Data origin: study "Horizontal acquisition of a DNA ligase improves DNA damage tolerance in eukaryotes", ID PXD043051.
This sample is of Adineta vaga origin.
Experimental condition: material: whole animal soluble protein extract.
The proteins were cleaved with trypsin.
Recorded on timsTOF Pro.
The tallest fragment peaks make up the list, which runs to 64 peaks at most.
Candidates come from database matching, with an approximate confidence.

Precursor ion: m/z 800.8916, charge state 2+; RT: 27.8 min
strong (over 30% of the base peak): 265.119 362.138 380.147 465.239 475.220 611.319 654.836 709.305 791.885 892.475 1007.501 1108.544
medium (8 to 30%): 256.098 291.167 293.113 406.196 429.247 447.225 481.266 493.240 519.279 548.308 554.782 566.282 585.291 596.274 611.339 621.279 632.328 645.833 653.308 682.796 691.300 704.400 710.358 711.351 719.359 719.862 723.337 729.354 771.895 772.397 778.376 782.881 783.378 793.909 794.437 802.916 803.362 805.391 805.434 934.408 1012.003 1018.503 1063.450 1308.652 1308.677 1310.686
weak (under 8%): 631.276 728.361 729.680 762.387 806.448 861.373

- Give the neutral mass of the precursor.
  1599.769 Da, found by subtracting 1.00728 from the m/z and multiplying the difference by 2.

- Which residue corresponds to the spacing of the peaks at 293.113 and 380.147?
  The separation is 87.034, consistent with serine (S) at residue mass 87.032.

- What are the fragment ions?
  m/z 265.119: a2+
m/z 291.167: y3+
m/z 293.113: b2+
m/z 362.138: b3-H2O+
m/z 380.147: b3+
m/z 406.196: y4+
m/z 475.220: b4-H2O+
m/z 519.279: y5+
m/z 554.782: y10++
m/z 611.319: y11++
m/z 645.833: y12-H2O++
m/z 654.836: y12++
m/z 691.300: b6-H2O+
m/z 704.400: y6+
m/z 709.305: b6+
m/z 710.358: y13-H2O++
m/z 719.359: y13++
m/z 719.862: y13++ 13C
m/z 791.885: precursor-H2O++
m/z 805.434: y7+
m/z 892.475: y8+
m/z 1007.501: y9+
m/z 1108.544: y10+
m/z 1308.652: y12+

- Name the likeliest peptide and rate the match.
  YESLTDSTK[+57.0215]LDSGK
Chance of being right: 0.90

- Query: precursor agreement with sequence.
  Error +3.7 ppm vs. calculated m/z 800.8887.

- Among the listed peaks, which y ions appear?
  y3, y4, y5, y6, y7, y8, y9, y10, y11, y12 and y13.

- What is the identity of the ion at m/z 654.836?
  The ion y12++ accounts for m/z 654.836: the last 12 residues (SLTDSTKLDSGK), charge 2+.

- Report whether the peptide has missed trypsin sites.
  Count: 0.